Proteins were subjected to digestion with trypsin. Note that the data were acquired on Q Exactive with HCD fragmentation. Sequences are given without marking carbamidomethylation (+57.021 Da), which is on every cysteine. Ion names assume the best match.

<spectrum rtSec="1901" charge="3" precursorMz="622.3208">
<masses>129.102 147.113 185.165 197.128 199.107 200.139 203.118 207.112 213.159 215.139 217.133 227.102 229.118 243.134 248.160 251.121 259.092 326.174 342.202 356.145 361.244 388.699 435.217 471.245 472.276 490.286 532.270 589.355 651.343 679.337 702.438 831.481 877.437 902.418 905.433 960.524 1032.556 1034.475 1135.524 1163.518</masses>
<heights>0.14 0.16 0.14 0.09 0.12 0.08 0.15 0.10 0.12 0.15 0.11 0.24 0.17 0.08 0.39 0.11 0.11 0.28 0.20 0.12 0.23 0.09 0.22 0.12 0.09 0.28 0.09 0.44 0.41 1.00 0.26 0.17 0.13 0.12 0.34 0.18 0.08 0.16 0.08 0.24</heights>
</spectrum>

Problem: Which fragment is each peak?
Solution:
mz,ion
129.102,y(1)-H2O
147.113,y(1)
185.165,int. IV-CO
197.128,int. IT-H2O
199.107,int. PE-CO
213.159,int. IV
215.139,int. IT
227.102,int. PE
229.118,int. VE
243.134,int. EI
248.160,y(2)
251.121,a(2)
259.092,int. EE
342.202,int. EIV
356.145,int. PEE
361.244,y(3)
388.699,b(6) 2+
435.217,b(3)
471.245,int. EEIV
472.276,y(4)-H2O
490.286,y(4)
532.270,b(4)
589.355,y(5)
651.343,a(5)
679.337,b(5)
702.438,y(6)
831.481,y(7)
877.437,a(7)
905.433,b(7)
960.524,y(8)
1034.475,b(8)
1135.524,a(9)
1163.518,b(9)

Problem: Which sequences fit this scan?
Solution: FMRPFPEEEIVEITK 0.99

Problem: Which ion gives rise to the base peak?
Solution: m/z 679.337 is assigned as b(5), that is, the first 5 residues (FMRPF), charge 1+.